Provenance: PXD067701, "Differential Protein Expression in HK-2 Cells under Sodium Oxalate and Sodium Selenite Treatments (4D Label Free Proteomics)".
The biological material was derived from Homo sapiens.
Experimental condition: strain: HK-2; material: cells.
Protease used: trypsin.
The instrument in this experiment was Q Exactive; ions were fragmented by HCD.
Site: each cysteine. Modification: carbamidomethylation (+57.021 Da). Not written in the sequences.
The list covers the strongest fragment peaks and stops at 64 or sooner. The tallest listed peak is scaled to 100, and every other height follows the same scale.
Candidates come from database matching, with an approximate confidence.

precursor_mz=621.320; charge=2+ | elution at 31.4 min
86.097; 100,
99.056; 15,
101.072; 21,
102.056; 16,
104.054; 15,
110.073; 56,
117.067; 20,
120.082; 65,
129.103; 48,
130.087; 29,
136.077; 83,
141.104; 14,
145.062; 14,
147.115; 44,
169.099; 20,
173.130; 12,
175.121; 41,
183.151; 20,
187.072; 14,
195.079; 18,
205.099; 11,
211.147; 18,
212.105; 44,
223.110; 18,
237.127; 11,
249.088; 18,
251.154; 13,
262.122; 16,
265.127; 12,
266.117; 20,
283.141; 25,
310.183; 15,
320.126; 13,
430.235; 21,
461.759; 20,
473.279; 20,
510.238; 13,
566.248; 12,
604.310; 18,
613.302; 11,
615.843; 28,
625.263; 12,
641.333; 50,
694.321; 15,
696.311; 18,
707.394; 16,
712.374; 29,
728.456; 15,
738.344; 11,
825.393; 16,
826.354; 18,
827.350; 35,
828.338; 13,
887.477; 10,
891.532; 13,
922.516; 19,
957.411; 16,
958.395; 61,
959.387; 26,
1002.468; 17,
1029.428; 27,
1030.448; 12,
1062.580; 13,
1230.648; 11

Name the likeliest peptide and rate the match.
FGDPLAPNPADK
Confidence in the match: 99%

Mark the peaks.
imm L/I	86.097
imm F	120.082
y1-H2O	129.103
y1-NH3	130.087
y1	147.115
b2	205.099
internal APN	283.141
b3	320.126
y4	430.235
y9(2+)	461.759
y6	641.333
y7	712.374
y9	922.516

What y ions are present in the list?
y1, y4, y6, y7 and y9.

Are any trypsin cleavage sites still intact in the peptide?
Missed sites: 0.